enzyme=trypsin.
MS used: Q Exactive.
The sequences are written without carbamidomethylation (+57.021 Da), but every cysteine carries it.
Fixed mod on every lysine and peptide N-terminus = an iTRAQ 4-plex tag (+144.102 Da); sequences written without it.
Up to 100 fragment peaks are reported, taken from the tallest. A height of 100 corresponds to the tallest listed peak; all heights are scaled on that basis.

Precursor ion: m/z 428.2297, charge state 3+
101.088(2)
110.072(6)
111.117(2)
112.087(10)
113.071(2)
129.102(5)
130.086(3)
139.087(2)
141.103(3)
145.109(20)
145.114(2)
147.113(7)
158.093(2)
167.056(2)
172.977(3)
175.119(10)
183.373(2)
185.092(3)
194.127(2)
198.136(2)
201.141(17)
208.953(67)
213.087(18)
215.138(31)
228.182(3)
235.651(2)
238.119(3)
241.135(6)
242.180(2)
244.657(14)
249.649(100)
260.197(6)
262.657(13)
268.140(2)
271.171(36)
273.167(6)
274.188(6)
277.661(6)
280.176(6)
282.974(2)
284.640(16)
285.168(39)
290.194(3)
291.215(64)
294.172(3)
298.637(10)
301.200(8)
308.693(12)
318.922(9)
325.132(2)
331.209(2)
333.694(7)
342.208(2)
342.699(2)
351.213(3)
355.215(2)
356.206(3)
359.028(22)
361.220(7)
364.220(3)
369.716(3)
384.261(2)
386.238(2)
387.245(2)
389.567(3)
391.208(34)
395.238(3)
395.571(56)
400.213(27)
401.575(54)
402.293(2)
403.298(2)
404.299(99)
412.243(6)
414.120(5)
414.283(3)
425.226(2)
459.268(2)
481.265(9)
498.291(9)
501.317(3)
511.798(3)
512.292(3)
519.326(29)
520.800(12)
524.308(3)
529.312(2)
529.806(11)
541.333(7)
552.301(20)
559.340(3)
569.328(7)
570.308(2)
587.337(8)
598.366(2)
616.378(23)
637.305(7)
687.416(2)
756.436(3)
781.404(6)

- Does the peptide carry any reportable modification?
  Yes. On the peptide: phosphorylation on S3.

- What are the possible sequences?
  QRS[Phospho]APDLK
Chance of being right: 99%
Other contenders: -

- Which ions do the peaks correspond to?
  * 291.215 = y1 +K
* 404.299 = y2 +L
* 519.326 = y3 +D
* 616.378 = y4 +P
* 308.693 = y4^2+
* 687.416 = y5 +A
* 273.167 = b1 +Q
* 215.138 = b2^2+ +R
* 298.637 = b3^2+ +S[Phospho]
* 274.188 = y1-17
* 501.317 = y3-18
* 598.366 = y4-18
* 756.436 = y6-98
* 412.243 = b2-17
* 498.291 = b3-98
* 249.649 = b3-98^2+
* 569.328 = b4-98
* 285.168 = b4-98^2+
* 333.694 = b5-98^2+
* 781.404 = b6-98
* 391.208 = b6-98^2+
* 395.571 = p-98^3+
* 185.092 = PD-28 internal
* 213.087 = PD internal
* 112.087 = Imm-R-17
* 145.109 = cleaved tag

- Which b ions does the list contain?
  b1, b2 and b3.

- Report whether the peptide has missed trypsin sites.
  1 left uncut: after R2.

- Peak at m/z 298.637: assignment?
  m/z 298.637, ion b3^2+, the first 3 residues (QRS), charge 2+.

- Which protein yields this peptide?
  Kinesin-like protein KIF1C (Kif1c, O35071), residues 1087 to 1094.